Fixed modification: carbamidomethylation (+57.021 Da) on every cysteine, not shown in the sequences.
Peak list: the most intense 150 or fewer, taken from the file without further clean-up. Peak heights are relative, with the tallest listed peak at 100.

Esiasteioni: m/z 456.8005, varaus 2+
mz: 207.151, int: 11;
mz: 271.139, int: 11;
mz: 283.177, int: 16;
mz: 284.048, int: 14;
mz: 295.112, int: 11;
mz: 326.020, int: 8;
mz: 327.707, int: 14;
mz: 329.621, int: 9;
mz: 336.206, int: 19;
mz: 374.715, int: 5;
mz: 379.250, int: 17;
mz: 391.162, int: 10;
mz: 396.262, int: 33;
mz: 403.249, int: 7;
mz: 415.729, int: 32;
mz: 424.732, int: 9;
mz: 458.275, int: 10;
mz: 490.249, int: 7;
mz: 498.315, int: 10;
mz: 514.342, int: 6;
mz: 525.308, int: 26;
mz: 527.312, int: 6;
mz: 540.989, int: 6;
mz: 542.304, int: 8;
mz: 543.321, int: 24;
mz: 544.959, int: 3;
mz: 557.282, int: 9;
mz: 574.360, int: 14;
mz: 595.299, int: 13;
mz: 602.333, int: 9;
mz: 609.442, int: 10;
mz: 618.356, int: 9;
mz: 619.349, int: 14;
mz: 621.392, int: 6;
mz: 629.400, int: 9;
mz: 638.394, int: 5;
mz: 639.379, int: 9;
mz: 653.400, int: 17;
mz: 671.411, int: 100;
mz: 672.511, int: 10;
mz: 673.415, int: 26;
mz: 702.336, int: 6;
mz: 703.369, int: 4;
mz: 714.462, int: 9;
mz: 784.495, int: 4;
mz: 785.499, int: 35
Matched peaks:
ion	m/z
int PGK	283.177
y6^2+	336.206
b4	396.262
int PGKLE	525.308
y5	574.360
y6-H2O	653.400
y6	671.411
y7	784.495
Candidate: KLPGKLEK
Estimated confidence: 95%
Formula: C42H77N11O11
Monoisotopic mass: 911.5804 Da
Precursor mass error: +6.6 ppm
Backbone bonds with an ion: 4 of 7
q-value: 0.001
From protein: Superoxide dismutase (BruAb1_0588, Q57EG8)
Organism: Brucella abortus
Precursor neutral mass: 911.586 Da

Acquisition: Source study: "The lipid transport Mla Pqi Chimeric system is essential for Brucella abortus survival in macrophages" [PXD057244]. The sample was prepared from Brucella abortus. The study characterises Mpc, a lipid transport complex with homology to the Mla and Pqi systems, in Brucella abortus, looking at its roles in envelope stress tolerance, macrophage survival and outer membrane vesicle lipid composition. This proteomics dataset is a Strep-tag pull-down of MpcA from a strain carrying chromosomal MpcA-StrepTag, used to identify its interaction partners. Experimental condition: material: cell lysate; extract: Strep-tag affinity pull-down of MpcA (MagStrep XT beads). Digestion enzyme: trypsin. Measured on timsTOF Pro.